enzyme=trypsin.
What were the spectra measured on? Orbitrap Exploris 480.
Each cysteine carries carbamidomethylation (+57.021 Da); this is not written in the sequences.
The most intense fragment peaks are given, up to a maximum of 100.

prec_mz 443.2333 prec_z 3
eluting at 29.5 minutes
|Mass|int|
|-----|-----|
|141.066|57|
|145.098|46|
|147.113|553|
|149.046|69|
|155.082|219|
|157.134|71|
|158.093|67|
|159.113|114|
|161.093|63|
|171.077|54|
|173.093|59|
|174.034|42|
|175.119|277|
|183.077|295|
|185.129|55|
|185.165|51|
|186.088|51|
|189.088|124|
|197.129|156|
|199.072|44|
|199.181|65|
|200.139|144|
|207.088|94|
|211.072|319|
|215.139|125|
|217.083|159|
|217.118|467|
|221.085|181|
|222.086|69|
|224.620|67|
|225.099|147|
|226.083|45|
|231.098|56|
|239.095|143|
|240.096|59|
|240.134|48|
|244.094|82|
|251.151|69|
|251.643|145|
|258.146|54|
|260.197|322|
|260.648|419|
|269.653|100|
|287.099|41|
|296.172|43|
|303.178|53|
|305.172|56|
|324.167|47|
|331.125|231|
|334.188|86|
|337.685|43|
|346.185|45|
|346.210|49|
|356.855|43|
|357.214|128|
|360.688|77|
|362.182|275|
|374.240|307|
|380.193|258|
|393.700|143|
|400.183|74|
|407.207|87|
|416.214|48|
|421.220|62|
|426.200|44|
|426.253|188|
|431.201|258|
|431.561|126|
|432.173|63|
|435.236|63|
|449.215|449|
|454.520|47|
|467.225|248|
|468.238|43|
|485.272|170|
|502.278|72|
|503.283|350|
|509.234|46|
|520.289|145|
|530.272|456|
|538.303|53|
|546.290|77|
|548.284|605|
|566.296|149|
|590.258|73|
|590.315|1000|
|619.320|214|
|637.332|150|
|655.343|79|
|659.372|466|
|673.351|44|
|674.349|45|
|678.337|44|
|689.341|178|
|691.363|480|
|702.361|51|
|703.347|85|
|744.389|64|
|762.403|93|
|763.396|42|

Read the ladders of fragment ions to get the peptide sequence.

The neutral mass calculated from the precursor m/z 443.2333 and charge 3+ is 1326.678 Da.

From the C-terminus, the y series, with water plus one proton (19.018) as its origin:
y1 147.113: +128.095 = K
y2 260.197: +113.084 = L/I
y3 374.240: +114.043 = N
y4 503.283: +129.043 = E
y5 590.315: +87.032 = S
y6 691.363: +101.048 = T
y7 762.403: +71.040 = A
Going from the last y ion to the whole peptide (MH+): 565.28 = an unassigned stretch

In the b series, reading runs from the N-terminus and begins at a proton (1.007):
b? 380.193: +379.186 = an unassigned stretch
b? 467.225: +87.032 = S
b? 566.296: +99.071 = V
b? 637.332: +71.036 = A

Sequence with mass gaps: (379.186 Da)SVATSENLK. Any L could be I.

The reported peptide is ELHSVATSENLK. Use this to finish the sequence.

The gap of 379.186 is ELH, calculated 379.186.
The peptide's calculated mass is 1326.678 Da.

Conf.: 99%
Ions assigned:
m/z 145.098: AT-CO internal
m/z 147.113: y1
m/z 155.082: AT-H2O internal
m/z 161.093: TS-CO internal
m/z 171.077: TS-H2O internal
m/z 173.093: AT internal
m/z 189.088: TS internal
m/z 199.072: SE-H2O internal
m/z 207.088: HS-H2O internal
m/z 215.139: a2
m/z 217.083: SE internal
m/z 225.099: HS internal
m/z 226.083: EN-H2O internal
m/z 240.134: SVA-H2O internal
m/z 244.094: EN internal
m/z 251.151: LH internal
m/z 258.146: SVA internal
m/z 260.197: y2
m/z 324.167: HSV internal
m/z 331.125: SEN internal
m/z 346.185: y6^2
m/z 357.214: y3-NH3
m/z 360.688: b7-H2O^2
m/z 362.182: b3-H2O
m/z 374.240: y3
m/z 380.193: b3
m/z 432.173: TSEN internal
m/z 449.215: b4-H2O
m/z 467.225: b4
m/z 485.272: y4-H2O
m/z 503.283: y4
m/z 538.303: a5
m/z 548.284: b5-H2O
m/z 566.296: b5
m/z 590.315: y5
m/z 619.320: b6-H2O
m/z 637.332: b6
m/z 673.351: y6-H2O
m/z 691.363: y6
m/z 744.389: y7-H2O
m/z 762.403: y7